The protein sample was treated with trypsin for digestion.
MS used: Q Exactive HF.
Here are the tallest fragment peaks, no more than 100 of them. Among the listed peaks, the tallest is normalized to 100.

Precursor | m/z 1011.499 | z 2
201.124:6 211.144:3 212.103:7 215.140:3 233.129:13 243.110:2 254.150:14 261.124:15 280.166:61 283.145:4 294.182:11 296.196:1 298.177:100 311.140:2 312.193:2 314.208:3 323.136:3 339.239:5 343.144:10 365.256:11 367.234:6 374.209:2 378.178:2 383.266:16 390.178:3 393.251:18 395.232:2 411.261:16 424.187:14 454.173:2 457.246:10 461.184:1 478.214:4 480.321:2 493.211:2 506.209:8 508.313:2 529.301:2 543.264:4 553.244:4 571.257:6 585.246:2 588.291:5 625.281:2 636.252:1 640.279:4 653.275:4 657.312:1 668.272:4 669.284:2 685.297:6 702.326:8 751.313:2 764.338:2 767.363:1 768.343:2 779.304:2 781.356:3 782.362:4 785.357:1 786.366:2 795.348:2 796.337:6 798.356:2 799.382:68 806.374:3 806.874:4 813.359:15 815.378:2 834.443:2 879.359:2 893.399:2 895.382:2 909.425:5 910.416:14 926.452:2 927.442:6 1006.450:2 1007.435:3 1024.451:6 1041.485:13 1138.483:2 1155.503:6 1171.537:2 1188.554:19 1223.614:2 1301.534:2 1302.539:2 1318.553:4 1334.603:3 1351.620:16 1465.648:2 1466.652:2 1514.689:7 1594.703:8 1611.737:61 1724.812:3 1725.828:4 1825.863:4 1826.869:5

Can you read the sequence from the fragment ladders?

The 2+ precursor at m/z 1011.499 corresponds to a neutral mass of 2020.983 Da.

Take water plus a proton (19.018) as the start and read the y series from the C-terminus:
y2 294.182: +275.164 = a gap that fits F + K (order open)
y3 457.246: +163.064 = Y
y4 588.291: +131.045 = M
y5 702.326: +114.035 = N
y6 799.382: +97.056 = P
y7 927.442: +128.060 = Q
y8 1041.485: +114.043 = N
y9 1188.554: +147.069 = F
y10 1351.620: +163.066 = Y
y11 1514.689: +163.069 = Y
y12 1611.737: +97.048 = P
y13 1724.812: +113.075 = L/I
y14 1825.863: +101.051 = T
Gap from the last y ion to MH+: 196.13 = a gap that fits P + V (order open)

Reading from the N-terminal end, the b series starts at a proton (1.007):
b 298.177: +297.170 = a gap of unknown composition
b 411.261: +113.084 = L/I
b 508.313: +97.052 = P
b 834.443: +326.130 = a gap consistent with Y + Y
b 1223.614: +389.171 = a gap of unknown composition

Result: <gap 196.13>TLPYYFNQPNMY<gap 275.164>, incomplete where a mass is shown. Read L as L or I.

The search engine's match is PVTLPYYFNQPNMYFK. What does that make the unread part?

196.13 = PV (calculated 196.121)
275.164 = FK (calculated 275.163)
Whole peptide: calculated 2020.976 Da, measured 2020.983.

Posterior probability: 99%
Annotated peaks:
201.124: internal VT
211.144: internal LP
212.103: internal PN
215.140: internal TL
233.129: internal PY-CO
243.110: internal NQ
261.124: internal PY
280.166: b3-H2O
283.145: internal YF-CO
294.182: y2
296.196: internal VTL-H2O
298.177: b3
311.140: internal YF
312.193: internal TLP
314.208: internal VTL
343.144: internal PNM
374.209: internal LPY
383.266: a4
390.178: internal FNQ
393.251: b4-H2O
411.261: b4
424.187: internal PYY
457.246: y3
480.321: a5
506.209: internal PNMY
508.313: b5
553.244: internal YFNQ
571.257: y4-NH3
588.291: y4
653.275: internal PNMYF
685.297: y5-NH3
702.326: y5
782.362: y6-NH3
799.382: y6
806.374: y12 2+
806.874: y12 2+ iso1
813.359: internal PYYFNQ
834.443: b7
910.416: y7-NH3
927.442: y7
1024.451: y8-NH3
1041.485: y8
1171.537: y9-NH3
1188.554: y9
1223.614: b10
1334.603: y10-NH3
1351.620: y10
1514.689: y11
1594.703: y12-NH3
1611.737: y12
1724.812: y13
1725.828: y13 iso1
1825.863: y14
1826.869: y14 iso1